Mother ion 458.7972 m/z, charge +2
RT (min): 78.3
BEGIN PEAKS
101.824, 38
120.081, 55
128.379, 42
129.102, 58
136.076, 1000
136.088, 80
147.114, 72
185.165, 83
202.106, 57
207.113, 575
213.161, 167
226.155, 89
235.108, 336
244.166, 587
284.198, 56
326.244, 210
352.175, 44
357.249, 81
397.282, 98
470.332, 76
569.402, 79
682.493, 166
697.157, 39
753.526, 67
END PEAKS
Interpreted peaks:
- y1-H2O+, 129.102
- immonium Y, 136.076
- y1+, 147.114
- internal-LV-CO, 185.165
- a2+, 207.113
- internal-LV, 213.161
- y2-H2O+, 226.155
- b2+, 235.108
- y2+, 244.166
- internal-ALV, 284.198
- internal-LVI, 326.244
- y3+, 357.249
- internal-ALVI, 397.282
- y4+, 470.332
- y5+, 569.402
- y6+, 682.493
- y7+, 753.526
Peptide: YALVIIPK [0.99]
Modifications: none | Chemical formula: C46H77N9O10 | Monoisotopic mass: 915.5793 Da | Mass error: +0.6 ppm | Intensity explained: 91% | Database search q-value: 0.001 | From protein: Mitochondrial pyruvate carrier (RvY_17292-1, A0A1D1W1M0) | Protein positions: 77-84 | Organism: Ramazzottius varieornatus | Measured neutral mass: 915.580 Da

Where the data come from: Species listed for the study: Ramazzottius varieornatus and Hypsibius exemplaris. Peptides were produced with trypsin as the protease. Instrument = Orbitrap Exploris 480; fragmentation = HCD.